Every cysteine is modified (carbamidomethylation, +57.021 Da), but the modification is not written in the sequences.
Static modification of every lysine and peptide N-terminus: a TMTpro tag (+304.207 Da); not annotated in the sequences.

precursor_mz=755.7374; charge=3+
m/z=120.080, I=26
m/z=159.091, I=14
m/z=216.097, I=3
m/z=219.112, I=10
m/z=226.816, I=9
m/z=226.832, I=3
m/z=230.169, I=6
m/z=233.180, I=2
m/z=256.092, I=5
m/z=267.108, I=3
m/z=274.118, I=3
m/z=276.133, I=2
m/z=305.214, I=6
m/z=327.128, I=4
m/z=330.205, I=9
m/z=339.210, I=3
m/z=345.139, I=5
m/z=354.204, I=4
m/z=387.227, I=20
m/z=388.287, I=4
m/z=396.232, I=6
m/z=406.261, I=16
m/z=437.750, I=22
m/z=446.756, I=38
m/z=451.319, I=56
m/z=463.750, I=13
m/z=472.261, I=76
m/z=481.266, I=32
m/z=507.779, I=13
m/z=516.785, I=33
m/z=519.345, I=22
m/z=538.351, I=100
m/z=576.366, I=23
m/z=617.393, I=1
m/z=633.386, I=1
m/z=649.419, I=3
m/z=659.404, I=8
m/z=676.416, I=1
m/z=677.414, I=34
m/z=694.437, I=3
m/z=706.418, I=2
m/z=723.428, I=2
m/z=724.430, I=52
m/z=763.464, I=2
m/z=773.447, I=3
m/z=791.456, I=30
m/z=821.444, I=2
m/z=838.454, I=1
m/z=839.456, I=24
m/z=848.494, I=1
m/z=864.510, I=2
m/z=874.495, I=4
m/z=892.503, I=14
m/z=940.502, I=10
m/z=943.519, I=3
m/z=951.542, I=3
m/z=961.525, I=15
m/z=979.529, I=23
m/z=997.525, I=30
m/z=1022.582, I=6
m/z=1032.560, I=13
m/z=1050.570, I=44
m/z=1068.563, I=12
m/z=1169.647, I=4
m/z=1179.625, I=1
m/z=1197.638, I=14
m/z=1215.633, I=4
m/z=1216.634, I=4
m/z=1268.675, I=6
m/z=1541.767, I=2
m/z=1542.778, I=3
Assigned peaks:
451.319 y1
538.351 y2
724.430 y3
839.456 y4
940.502 y5
997.525 y6
1068.563 y7
1215.633 y8
406.261 b1
519.345 b2
576.366 b3
677.414 b4
791.456 b5
892.503 b6
979.529 b7
1050.570 b8
1197.638 b9
1268.675 b10
1541.767 b13
706.418 y3-H2O
354.204 y3-NH3²⁺
821.444 y4-H2O
659.404 b4-H2O
773.447 b5-H2O
874.495 b6-H2O
961.525 b7-H2O
1032.560 b8-H2O
1179.625 b9-H2O
649.419 a4
763.464 a5
864.510 a6
951.542 a7
1022.582 a8
1169.647 a9
216.097 int. TN
219.112 int. AF
274.118 int. WS
276.133 int. FAG
345.139 int. AGTD
120.080 imm(F)
159.091 imm(W)
305.214 intact tag
1216.634 y8 iso1
1542.778 b13 iso1
Peptide call: TLGTNTSAFAGTDWSK, high
Modifications: only the fixed ones; Matched intensity: 68%; Cleavages seen: 15 of 15; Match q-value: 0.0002; Taxon: Bdellovibrio bacteriovorus; Observed mass: 2264.190 Da; Residues whose order the peaks leave open: none

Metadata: The material is from Bdellovibrio bacteriovorus HD100. Recorded for this sample: strain: HD100 and K-12 MG1655; material: cell pellet; genotype: wild type; medium: Ca/HEPES buffer. For digestion, trypsin was used. Instrument: Orbitrap Fusion Lumos.